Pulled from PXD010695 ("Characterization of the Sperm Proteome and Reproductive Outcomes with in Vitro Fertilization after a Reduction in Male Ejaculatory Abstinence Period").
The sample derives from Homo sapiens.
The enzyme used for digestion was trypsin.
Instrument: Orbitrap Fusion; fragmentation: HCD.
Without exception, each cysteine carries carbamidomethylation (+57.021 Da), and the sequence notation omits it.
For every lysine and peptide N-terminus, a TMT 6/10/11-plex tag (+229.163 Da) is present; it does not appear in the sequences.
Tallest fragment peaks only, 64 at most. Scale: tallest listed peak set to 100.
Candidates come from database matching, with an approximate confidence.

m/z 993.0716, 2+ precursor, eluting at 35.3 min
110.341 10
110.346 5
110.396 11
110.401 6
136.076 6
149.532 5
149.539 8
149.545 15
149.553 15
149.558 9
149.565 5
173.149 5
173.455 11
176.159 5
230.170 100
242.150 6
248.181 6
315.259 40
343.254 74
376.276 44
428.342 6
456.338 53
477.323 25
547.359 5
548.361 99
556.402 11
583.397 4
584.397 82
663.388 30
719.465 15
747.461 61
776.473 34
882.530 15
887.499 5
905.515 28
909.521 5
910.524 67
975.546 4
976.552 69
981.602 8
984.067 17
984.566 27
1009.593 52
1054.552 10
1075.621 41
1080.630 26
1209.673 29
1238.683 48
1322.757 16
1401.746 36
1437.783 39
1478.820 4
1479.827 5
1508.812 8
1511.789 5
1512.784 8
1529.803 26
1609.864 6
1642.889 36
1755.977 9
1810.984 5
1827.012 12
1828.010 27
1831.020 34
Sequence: ILQYYVAELDATK (0.99)
Modifications: only the fixed ones; Calculated mass: 1984.1287 Da; Bonds covered: 12 of 12; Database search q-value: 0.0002; Neutral mass: 1984.129 Da; Order not shown by the fragments: none
What each peak is:
m/z 376.276: y1
m/z 477.323: y2
m/z 548.361: y3
m/z 663.388: y4
m/z 776.473: y5
m/z 905.515: y6
m/z 976.552: y7
m/z 1075.621: y8
m/z 1238.683: y9
m/z 1401.746: y10
m/z 1529.803: y11
m/z 1642.889: y12
m/z 343.254: b1
m/z 456.338: b2
m/z 584.397: b3
m/z 747.461: b4
m/z 910.524: b5
m/z 1009.593: b6
m/z 1080.630: b7
m/z 1209.673: b8
m/z 1322.757: b9
m/z 1437.783: b10
m/z 1508.812: b11
m/z 1609.864: b12
m/z 887.499: y6-H2O
m/z 1511.789: y11-H2O
m/z 1512.784: y11-NH3
m/z 315.259: a1
m/z 428.342: a2
m/z 556.402: a3
m/z 719.465: a4
m/z 882.530: a5
m/z 981.602: a6
m/z 984.067: precursor-H2O++
m/z 984.566: precursor-NH3++
m/z 242.150: int LQ
m/z 136.076: immonium Y
m/z 230.170: intact tag